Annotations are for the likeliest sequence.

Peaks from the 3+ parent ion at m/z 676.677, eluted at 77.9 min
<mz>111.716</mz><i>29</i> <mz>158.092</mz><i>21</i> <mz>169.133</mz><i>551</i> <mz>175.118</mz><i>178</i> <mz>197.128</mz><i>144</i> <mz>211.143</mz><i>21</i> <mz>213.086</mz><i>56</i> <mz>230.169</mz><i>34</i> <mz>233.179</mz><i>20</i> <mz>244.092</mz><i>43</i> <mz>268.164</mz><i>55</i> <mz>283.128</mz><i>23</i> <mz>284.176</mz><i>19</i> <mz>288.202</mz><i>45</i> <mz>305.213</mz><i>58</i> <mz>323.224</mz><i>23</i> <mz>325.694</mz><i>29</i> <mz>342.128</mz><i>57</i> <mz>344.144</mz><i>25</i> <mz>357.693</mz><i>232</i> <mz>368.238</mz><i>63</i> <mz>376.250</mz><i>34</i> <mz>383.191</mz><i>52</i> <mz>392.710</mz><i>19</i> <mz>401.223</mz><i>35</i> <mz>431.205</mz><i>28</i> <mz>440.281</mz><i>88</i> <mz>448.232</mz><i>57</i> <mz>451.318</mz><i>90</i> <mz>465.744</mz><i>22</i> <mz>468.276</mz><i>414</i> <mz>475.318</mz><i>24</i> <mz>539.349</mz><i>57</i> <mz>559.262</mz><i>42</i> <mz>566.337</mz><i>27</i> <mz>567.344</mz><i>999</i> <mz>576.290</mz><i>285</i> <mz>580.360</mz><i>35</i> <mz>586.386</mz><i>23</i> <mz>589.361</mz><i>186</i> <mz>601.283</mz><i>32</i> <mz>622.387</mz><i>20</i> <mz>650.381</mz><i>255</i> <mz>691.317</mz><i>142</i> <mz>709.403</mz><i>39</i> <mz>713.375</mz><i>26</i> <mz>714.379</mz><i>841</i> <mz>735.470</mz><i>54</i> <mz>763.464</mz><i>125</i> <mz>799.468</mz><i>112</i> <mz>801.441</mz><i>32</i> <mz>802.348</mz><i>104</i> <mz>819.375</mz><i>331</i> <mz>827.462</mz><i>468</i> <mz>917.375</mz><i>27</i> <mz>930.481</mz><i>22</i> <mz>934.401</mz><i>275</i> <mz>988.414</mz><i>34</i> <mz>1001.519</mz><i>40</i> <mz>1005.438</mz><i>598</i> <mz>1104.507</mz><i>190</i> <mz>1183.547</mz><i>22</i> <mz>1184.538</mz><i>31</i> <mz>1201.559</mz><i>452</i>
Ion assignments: 158.09 is y1-NH3 | 169.13 is PV-CO internal | 175.12 is y1 | 197.13 is PV internal | 211.14 is LP internal | 244.09 is DQ internal | 268.16 is PVA internal | 288.20 is y2 | 305.21 is tag ion | 383.19 is PVAD internal | 431.21 is y3-NH3 | 440.28 is a1 | 448.23 is y3 | 468.28 is b1 | 539.35 is a2 | 559.26 is y4-NH3 | 567.34 is b2 | 576.29 is y4 | 601.28 is y10++ | 650.38 is b3-CH4SO | 691.32 is y5 | 714.38 is b3 | 763.46 is b4-CH4SO | 799.47 is a4 | 802.35 is y6-NH3 | 819.38 is y6 | 827.46 is b4 | 917.38 is y7-NH3 | 934.40 is y7 | 988.41 is y8-NH3 | 1005.44 is y8 | 1104.51 is y9 | 1183.55 is y10-H2O | 1184.54 is y10-NH3 | 1201.56 is y10
Putative IDs: {"[+304.2071]-YVM[+15.9949]LPVADQDQC[+57.0215]IR": "99%"}
Elemental formula: C81[13C]7H143N21[15N]2O27S2
Intensity explained: 84%
Backbone bonds with an ion: 13 of 13
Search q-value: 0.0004

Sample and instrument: Source organism: Homo sapiens. The proteins underwent trypsin digestion. MS instrument: Orbitrap Exploris 480 | fragmentation: HCD.